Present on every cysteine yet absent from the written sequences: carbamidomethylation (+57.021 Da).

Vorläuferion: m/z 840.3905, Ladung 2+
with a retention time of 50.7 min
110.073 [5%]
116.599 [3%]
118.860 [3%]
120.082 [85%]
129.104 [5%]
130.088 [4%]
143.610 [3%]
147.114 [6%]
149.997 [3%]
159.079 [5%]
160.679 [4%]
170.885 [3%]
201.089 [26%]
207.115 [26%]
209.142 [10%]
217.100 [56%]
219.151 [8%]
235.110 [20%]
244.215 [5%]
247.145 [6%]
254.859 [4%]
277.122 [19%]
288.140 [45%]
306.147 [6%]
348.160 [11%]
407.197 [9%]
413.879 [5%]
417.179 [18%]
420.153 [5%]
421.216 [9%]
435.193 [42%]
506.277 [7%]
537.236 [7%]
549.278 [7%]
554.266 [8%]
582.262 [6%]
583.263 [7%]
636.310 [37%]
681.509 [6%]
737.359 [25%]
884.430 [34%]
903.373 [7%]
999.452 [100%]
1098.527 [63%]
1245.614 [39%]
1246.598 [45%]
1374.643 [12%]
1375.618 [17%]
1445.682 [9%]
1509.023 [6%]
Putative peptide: FSAEFVDFTSQ[Deamidated]CLK
Match confidence: 99%
Modifications: deamidation on Q11 | Molecular formula: C76H110N16O25S | Theoretical neutral mass: 1678.7549 Da | Precursor mass error: +6.9 ppm | Share of listed intensity explained: 77% | From protein: Dual specificity mitogen-activated protein kinase kinase 6 (MAP2K6, P52564) | Protein positions: 283-296 | Observed mass: 1678.766 Da | Residues the ladder does not order: F1-S2, Q11-L13
Explained peaks: [(147.11, "y_1"), (549.28, "y_4"), (636.31, "y_5"), (737.36, "y_6"), (884.43, "y_7"), (999.45, "y_8"), (1098.53, "y_9"), (1374.64, "y_11"), (1445.68, "y_12"), (235.11, "b_2"), (306.15, "b_3"), (435.19, "b_4"), (582.26, "b_5"), (129.10, "y_1-H2O"), (130.09, "y_1-NH3"), (217.10, "b_2-H2O"), (288.14, "b_3-H2O"), (417.18, "b_4-H2O"), (207.12, "a_2"), (407.20, "a_4"), (554.27, "a_5"), (159.08, "int(SA)"), (201.09, "int(AE)"), (219.15, "int(FV-CO)"), (247.15, "int(FV)"), (277.12, "int(EF)"), (348.16, "int(AEF)"), (120.08, "Imm-F")]

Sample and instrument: The sample is from Homo sapiens. Digestion enzyme: trypsin. Ion dissociation was performed by HCD.